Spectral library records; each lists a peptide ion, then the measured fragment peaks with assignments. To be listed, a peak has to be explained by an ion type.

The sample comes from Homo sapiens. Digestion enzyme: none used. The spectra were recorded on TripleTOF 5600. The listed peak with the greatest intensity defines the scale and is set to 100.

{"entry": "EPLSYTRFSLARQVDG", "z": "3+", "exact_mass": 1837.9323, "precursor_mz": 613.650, "moz": [136.0760, 191.0660, 209.0900, 391.2070, 625.3310, 645.3390, 706.8720, 750.3890, 758.4090, 766.4060, 806.9210, 815.9460, 829.4200, 845.4570, 992.5140, 1063.5110, 1403.7469, 1481.7440, 1499.7490, 1531.8250, 1745.8740], "intensity": [23, 27, 40, 15, 59, 42, 40, 62, 17, 19, 37, 26, 25, 29, 25, 16, 21, 19, 100, 18, 26], "annotation": ["immonium Y", "y_2", "b_2-H2O", "int(RFS)", "y_11²⁺", "y_6", "y_12²⁺", "y_13²⁺", "y_7", "b_13-H2O²⁺", "y_14²⁺", "b_14-H2O²⁺", "b_7-H2O", "y_8", "y_9", "b_9-H2O", "b_12-H2O", "y_13-H2O", "y_13", "b_13-H2O", "b_15-H2O"]}
How sure: very high

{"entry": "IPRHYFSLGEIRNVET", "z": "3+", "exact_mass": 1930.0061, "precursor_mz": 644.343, "moz": [110.0730, 367.2400, 504.3060, 731.4070, 841.9740, 901.4820, 909.4640, 917.4640, 996.5580, 1117.5811, 1783.9620, 1811.9500], "intensity": [75, 92, 86, 65, 48, 77, 51, 48, 97, 49, 78, 100], "annotation": ["immonium H", "b_3", "b_4", "y_6", "b_14²⁺", "b_7", "y_15²⁺", "y_8", "b_8-H2O", "y_10", "a_15", "b_15"]}
How sure: very high

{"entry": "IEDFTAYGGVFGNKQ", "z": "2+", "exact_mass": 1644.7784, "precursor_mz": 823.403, "moz": [358.1640, 429.2090, 588.2570, 593.3110, 806.4030, 969.4810, 1040.5170, 1141.5850, 1288.6390, 1403.6710], "intensity": [44, 85, 42, 40, 42, 100, 68, 47, 65, 75], "annotation": ["b_3", "y_4-NH3", "b_5-H2O", "y_5", "y_8", "y_9", "y_10", "y_11", "y_12", "y_13"]}
How sure: very high